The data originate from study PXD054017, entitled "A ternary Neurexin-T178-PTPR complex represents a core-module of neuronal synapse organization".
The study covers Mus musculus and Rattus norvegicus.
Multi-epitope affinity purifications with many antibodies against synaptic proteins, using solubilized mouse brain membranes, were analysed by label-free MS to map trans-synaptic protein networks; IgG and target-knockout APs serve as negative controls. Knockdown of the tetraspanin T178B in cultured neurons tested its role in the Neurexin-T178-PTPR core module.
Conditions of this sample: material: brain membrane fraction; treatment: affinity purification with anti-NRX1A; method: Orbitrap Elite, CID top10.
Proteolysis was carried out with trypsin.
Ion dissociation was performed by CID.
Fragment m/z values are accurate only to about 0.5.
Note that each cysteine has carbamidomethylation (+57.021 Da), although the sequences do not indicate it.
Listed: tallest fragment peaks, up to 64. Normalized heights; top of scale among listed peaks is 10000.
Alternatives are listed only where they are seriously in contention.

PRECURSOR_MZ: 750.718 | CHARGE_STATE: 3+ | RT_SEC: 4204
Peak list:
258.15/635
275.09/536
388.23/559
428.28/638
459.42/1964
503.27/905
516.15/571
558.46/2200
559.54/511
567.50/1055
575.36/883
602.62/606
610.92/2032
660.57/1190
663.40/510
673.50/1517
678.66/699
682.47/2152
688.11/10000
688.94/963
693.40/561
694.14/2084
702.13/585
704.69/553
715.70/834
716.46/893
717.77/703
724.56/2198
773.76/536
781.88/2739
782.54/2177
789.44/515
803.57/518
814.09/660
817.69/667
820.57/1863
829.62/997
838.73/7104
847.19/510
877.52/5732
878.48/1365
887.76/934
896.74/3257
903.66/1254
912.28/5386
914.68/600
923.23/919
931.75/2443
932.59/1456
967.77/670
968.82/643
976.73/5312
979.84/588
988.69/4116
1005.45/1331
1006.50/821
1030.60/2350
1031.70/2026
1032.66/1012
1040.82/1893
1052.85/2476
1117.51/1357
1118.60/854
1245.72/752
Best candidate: GIQEFLDKVSQQGM(+15.99)DVALQK, secure
Mods: oxidation on M14; Monoisotopic mass: 2249.1362 Da; Bond coverage: 18 of 19; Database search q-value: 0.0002; Observed mass: 2249.132 Da
Matched peaks: 838.73 is y15(2+), 877.52 is y8, 912.28 is y16(2+), 976.73 is y17(2+), 988.69 is b18(2+), 896.74 is b16(2+), 781.88 is y14(2+), 1052.85 is b19(2+), 1030.60 is b9, 558.46 is y5, 724.56 is y13(2+), 694.14 is y18(3+), 610.92 is y11(2+), 459.42 is y4, 1040.82 is y18(2+), 820.57 is y7, 673.50 is y6, 878.48 is y8 iso1, 1005.45 is y9, 660.57 is y12(2+), 567.50 is y10(2+), 829.62 is y15-H2O(2+), 887.76 is b16-H2O(2+), 923.23 is b17-H2O(2+), 503.27 is y9(2+), 575.36 is b5, 715.70 is y13-H2O(2+) or b13(2+), 1006.50 is y9 iso1, 1245.72 is b11, 428.28 is b4, 258.15 is y2-NH3, 388.23 is y3, 789.44 is b14(2+), 847.19 is b15(2+)